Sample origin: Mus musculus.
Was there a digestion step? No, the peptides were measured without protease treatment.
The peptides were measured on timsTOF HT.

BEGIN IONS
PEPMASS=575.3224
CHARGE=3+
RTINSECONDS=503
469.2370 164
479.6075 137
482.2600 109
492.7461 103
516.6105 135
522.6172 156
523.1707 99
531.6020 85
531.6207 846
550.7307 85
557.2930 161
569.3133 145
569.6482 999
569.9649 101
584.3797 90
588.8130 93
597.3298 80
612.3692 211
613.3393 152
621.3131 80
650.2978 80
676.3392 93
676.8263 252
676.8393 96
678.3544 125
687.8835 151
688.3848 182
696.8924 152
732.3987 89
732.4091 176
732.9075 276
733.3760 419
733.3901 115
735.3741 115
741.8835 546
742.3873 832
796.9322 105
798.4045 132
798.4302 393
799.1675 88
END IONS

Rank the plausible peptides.
KIQELKGSQDKHAEL
Certainty: confident, 99%

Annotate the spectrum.
y4+ (469.24), y5+ (597.33), y9++ (492.75), y11++ (613.34), y13++ (741.88), y14++ (798.43), b5+ (612.37), b12++ (696.89), b13++ (732.40), b14++ (796.93), y13-NH3++ (733.38), b4-NH3+ (482.26), b12-H2O++ (687.88), b12-NH3++ (688.38), a5+ (584.38), parent-H2O+++ (569.31), parent-NH3+++ (569.65), y13++ isotope (742.39)

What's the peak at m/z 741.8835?
The peak at m/z 741.8835 is assigned to y13++, which represents the last 13 residues (QELKGSQDKHAEL), charge 2+.

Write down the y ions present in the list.
y4, y5, y9, y11, y13 and y14.